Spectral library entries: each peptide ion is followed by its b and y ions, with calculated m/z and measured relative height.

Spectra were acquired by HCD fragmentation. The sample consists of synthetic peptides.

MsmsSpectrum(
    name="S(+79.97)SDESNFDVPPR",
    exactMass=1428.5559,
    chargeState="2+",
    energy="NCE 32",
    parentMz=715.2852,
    moz=[175.119,272.172,369.224,468.293,583.320,730.388,844.431,931.463,1060.506],
    h=[400,110,1000,290,130,140,160,210,190],
    label=["y1","y2","y3","y4","y5","y6","y7","y8","y9"]
)

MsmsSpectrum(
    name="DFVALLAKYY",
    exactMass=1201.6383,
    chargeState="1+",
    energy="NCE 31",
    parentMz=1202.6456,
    moz=[263.103,345.145,362.171,433.208,473.239,544.277,546.292,657.361,659.376,730.413,770.445,841.482,1021.572],
    h=[200,90,550,1000,200,110,730,60,270,110,30,20,180],
    label=["b2","y2","b3","b4","y3","y4","b5","y5","b6","b7","y6","y7","b9"]
)

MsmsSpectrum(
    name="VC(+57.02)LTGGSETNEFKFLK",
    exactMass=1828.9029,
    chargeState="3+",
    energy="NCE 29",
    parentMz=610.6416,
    moz=[147.113,260.106,260.197,373.190,407.265,463.261,474.238,513.785,535.360,578.306,621.822,650.333,678.843,682.429,729.367,785.909,811.471,865.925,925.514,1026.562,1155.604,1242.636,1299.658,1356.679,1457.727],
    h=[150,730,80,90,130,10,40,50,60,50,70,140,560,100,1000,920,50,320,100,130,50,40,30,120,60],
    label=["y1","b2","y2","b3","y3","y7++","b4","y8++","y4","y9++","y10++","y11++","y12++","y5","y13++","y14++","y6","y15++","y7","y8","y9","y10","y11","y12","y13"]
)

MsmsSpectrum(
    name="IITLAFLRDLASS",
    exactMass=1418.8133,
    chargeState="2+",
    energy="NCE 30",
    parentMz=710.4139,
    moz=[106.050,193.082,227.175,264.119,328.223,441.307,512.344,522.316,614.377,648.331,659.413,761.415,908.484,928.598,979.521,1043.625,1092.605,1156.709,1193.652,1227.746,1306.737],
    h=[60,320,630,50,430,40,60,80,20,210,30,250,610,40,740,160,280,150,1000,270,50],
    label=["y1","y2","b2","y3","b3","b4","b5","b9++","b11++","y6","b6","y7","y8","b8","y9","b9","y10","b10","y11","b11","y12"]
)

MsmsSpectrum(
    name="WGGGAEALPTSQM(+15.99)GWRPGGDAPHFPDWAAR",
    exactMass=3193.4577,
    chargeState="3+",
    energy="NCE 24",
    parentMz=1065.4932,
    moz=[429.188,503.272,558.231,629.268,715.352,742.352,1167.569,1227.064,1283.606],
    h=[83,250,83,167,167,500,167,1000,167],
    label=["b5","y4","b6","b7","y6","b8","y10","y22++","y23++"]
)

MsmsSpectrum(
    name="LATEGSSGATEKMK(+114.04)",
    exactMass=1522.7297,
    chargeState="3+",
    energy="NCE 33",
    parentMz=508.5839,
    moz=[185.128,261.156,286.176,375.694,392.196,472.240,483.240,520.291,526.756,555.266,619.788,649.334,670.312,703.326,750.381,774.363,821.419,878.440,965.472,1052.504,1109.526],
    h=[850,500,160,210,410,80,60,560,120,70,50,620,50,80,1000,70,360,460,320,250,380],
    label=["b2","y1","b3","y5++","y2","b5","y8++","y3","y9++","y10++","y11++","y4","y12++","b8","y5","b9","y6","y7","y8","y9","y10"]
)

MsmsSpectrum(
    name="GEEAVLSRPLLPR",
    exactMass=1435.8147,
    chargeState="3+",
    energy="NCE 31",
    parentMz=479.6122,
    moz=[175.119,187.071,272.172,298.200,316.114,376.250,385.256,387.151,419.767,476.309,486.219,525.843,561.361,595.393,625.883],
    h=[40,490,30,20,110,40,10,50,300,730,10,570,760,120,1000],
    label=["y1","b2","y2","y5++","b3","y6++","y3","b4","y7++","y8++","b5","y9++","y10++","y5","y11++"]
)

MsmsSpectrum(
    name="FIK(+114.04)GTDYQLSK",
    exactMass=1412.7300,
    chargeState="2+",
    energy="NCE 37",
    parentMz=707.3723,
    moz=[147.113,234.145,261.160,347.229,475.287,503.298,577.296,633.838,638.351,753.378,776.394,854.425,911.447,939.457,1153.585],
    h=[260,690,170,420,170,290,120,30,420,170,50,190,1000,30,390],
    label=["y1","y2","b2","y3","y4","b3","y9++","y10++","y5","y6","b6","y7","y8","b7","y9"]
)

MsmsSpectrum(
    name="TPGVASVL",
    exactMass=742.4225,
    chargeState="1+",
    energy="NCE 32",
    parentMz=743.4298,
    moz=[199.108,231.170,256.129,355.198,426.235,513.267,612.335,642.382],
    h=[350,100,900,1000,640,260,370,270],
    label=["b2","y2","b3","b4","b5","b6","b7","y7"]
)

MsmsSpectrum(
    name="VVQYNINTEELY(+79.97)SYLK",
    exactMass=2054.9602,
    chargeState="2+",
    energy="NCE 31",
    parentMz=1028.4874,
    moz=[147.113,199.144,260.197,327.203,423.260,490.266,510.292,604.309,717.393,753.322,866.406,995.449,1124.491,1225.539,1339.582,1452.666,1566.709,1729.772],
    h=[100,320,120,870,60,150,290,160,150,470,300,130,240,480,1000,400,400,270],
    label=["y1","b2","y2","b3","y3","b4","y4","b5","b6","y5","y6","y7","y8","y9","y10","y11","y12","y13"]
)

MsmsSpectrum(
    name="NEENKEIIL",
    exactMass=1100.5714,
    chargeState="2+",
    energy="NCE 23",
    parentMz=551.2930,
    moz=[132.102,244.093,245.186,372.662,373.135,429.204,485.746,615.273,729.451,744.316,857.400,970.484],
    h=[200,110,290,20,30,160,200,20,60,150,1000,300],
    label=["y1","b2","y2","b6++","b3","b7++","b8++","b5","y6","b6","b7","b8"]
)